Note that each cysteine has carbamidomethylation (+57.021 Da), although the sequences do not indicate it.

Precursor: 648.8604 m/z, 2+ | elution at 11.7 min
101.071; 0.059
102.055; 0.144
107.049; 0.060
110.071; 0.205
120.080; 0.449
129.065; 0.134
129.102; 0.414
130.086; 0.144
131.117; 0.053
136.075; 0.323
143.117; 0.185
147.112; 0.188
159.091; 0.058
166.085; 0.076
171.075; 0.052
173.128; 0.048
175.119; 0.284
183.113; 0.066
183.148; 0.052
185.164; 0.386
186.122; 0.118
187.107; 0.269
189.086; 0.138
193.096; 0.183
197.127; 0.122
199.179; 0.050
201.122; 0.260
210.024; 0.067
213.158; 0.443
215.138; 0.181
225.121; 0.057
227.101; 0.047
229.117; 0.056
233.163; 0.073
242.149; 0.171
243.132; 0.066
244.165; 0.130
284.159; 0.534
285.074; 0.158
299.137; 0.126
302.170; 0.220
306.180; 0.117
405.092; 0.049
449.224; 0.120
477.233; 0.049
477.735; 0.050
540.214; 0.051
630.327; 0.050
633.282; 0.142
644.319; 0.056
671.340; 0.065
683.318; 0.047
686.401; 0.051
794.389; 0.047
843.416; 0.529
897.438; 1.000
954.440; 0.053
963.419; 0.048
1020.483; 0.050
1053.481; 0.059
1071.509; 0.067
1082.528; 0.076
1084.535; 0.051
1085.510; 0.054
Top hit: VLLQPIGEDQGK
Confidence: good, 90%
Molecular formula: C57H97N15O19; Calculated monoisotopic mass: 1295.7085 Da; Error: -1.7 ppm; Explained intensity: 31%; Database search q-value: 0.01; Source protein: Uncharacterized protein (DDB_G0291175, Q54F09); Protein positions: 206-217; Protein's organism: Dictyostelium discoideum
What each peak is:
immonium Q 101.071
immonium E 102.055
y1-H2O+ 129.102
y1-NH3+ 130.086
y1+ 147.112
a2+ 185.164
y2-H2O+ 186.122
y2-NH3+ 187.107
b2+ 213.158
y9-H2O++ 477.233
y9-NH3++ 477.735
y6+ 633.282
y8+ 843.416
y9-NH3+ 954.440

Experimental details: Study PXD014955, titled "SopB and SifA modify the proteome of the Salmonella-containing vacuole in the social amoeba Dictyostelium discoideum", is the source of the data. The study's record names Dictyostelium discoideum and Salmonella enterica subsp. enterica serovar Typhimurium str. 14028S. Recorded for this sample: fraction: gel slice 2. Protein digestion was performed with trypsin. The mass spectrometer used was Q Exactive, with HCD as the fragmentation method.